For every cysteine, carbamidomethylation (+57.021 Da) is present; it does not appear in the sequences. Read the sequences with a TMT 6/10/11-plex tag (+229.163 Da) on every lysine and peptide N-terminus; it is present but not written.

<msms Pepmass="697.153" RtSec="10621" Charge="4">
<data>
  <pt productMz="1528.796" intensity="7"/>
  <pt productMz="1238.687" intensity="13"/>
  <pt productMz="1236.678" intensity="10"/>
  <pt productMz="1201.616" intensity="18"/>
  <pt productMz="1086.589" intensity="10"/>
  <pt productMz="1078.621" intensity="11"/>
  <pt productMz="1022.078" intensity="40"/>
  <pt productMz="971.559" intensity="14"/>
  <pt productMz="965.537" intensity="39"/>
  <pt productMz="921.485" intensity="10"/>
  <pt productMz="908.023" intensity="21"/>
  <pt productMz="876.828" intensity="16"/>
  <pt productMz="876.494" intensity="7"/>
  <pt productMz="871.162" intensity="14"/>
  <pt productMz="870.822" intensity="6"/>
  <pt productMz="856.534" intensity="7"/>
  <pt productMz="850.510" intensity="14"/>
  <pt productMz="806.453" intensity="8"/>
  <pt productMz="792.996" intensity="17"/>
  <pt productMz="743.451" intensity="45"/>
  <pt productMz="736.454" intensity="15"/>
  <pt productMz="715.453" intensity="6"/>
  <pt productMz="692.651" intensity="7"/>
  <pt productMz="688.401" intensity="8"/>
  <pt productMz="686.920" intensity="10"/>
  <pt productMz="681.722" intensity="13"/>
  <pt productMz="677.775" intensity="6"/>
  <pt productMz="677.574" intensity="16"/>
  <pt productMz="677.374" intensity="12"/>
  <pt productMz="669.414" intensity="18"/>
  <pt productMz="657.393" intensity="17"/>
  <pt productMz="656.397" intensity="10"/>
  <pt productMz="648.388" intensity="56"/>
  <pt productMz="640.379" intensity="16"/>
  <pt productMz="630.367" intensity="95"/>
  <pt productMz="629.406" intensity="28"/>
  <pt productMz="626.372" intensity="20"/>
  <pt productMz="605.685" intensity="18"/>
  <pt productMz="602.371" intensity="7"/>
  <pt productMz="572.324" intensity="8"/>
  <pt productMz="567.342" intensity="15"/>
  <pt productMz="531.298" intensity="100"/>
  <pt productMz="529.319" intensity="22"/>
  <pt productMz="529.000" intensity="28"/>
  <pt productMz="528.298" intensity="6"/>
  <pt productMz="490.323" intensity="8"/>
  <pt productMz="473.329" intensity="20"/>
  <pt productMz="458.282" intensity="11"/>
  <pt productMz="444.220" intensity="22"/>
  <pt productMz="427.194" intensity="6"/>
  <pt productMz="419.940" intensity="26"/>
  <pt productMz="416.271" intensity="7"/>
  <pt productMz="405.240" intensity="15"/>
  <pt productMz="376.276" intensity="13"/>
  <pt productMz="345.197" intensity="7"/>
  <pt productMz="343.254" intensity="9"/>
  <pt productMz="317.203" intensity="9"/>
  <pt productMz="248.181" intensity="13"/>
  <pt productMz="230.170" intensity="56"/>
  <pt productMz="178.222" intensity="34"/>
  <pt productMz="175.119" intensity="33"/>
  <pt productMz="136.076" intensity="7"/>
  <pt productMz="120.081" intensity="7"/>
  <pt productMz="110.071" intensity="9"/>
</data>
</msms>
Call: SVDVILDDDLVDKVKPGDR
Est. probability: 99%
Share of listed intensity explained: 65%
Cleavages seen: 14 of 18
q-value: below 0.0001
Source protein: DNA replication licensing factor MCM3 (Mcm3, P25206)
Neutral mass: 2784.583 Da
Order taken from the database: K13-K15, P16-D18
Explained peaks:
531.298,b3
630.367,b4
230.170,whole tag
743.451,b5
1022.078,y14^2+
965.537,y13^2+
175.119,y1
629.406,y7^2+
529.000,y10^3+
419.940,y7^3+
444.220,y4
908.023,y12^2+
1201.616,b9
605.685,y12^3+
792.996,y10^2+
567.342,y11^3+
736.454,y9^2+
971.559,b7
850.510,y11^2+
871.162,b18^3+
681.722,y14^3+
458.282,y8^3+
1078.621,y15^2+
686.920,y8^2+
1086.589,b8
317.203,b1
416.271,b2
856.534,b6
602.371,a4
1528.796,b12
692.651,precursor-H2O^4+
427.194,y4-NH3
715.453,a5

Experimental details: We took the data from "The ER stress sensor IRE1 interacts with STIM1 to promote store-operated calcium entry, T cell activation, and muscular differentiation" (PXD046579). Source species: Mus musculus. Phosphoproteomic comparison of IRE1 knockout mouse embryonic fibroblasts with knockout cells re-expressing HA-tagged IRE1, grown in 25 mM glucose medium. Biological replicates of both genotypes were TMT-labelled, pooled and analysed in a single multiplexed run after phosphopeptide enrichment. The sample: strain: mouse embryonic fibroblasts; material: cells; medium: 25 mM glucose medium; extract: Fe-NTA phosphopeptide enrichment; mixed genotypes: IRE1 knockout and IRE1 knockout with IRE1-HA re-expression. Digestion was done with trypsin. MS2 spectra: HCD, acquired on Orbitrap Fusion Lumos.